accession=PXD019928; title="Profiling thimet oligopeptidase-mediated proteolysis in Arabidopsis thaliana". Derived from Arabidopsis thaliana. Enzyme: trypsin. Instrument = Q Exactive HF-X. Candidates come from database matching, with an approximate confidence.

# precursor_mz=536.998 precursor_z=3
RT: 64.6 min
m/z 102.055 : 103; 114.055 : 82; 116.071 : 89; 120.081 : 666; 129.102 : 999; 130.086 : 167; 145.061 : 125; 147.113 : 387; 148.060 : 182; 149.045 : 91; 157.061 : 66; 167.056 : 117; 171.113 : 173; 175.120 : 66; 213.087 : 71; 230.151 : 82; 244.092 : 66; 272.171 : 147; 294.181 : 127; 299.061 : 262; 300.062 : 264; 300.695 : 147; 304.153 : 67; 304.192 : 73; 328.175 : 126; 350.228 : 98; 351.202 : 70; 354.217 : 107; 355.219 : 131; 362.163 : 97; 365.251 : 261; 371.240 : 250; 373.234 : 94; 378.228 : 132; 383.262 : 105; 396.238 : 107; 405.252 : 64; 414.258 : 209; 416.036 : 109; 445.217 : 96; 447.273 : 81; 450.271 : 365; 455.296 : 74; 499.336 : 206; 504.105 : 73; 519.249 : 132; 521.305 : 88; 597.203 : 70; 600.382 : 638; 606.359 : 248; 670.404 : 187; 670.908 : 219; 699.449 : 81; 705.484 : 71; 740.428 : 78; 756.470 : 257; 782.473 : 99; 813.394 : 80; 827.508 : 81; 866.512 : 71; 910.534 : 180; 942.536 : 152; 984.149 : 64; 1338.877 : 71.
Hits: {"IGVKGLVDAGVTKVPR": 0.99}
Chemical formula: C72H129N21O20; Cleavages seen: 14 of 15; Precursor neutral mass: 1607.972 Da; Order not fixed by the main ion series: I1-G2
Peaks accounted for: 175.12 y1 | 272.17 y2 | 371.24 y3 | 499.34 y4 | 600.38 y5 | 300.70 y5^2 | 699.45 y6 | 350.23 y6^2 | 756.47 y7 | 827.51 y8 | 414.26 y8^2 | 942.54 y9 | 521.31 y10^2 | 606.36 y12^2 | 670.40 y13^2 | 447.27 y13^3 | 171.11 b2 | 455.30 b5 | 782.47 b8 | 910.53 b10 | 354.22 y3-NH3 | 405.25 y8-H2O^2 | 244.09 int. DAG | 670.91 y13^2 iso1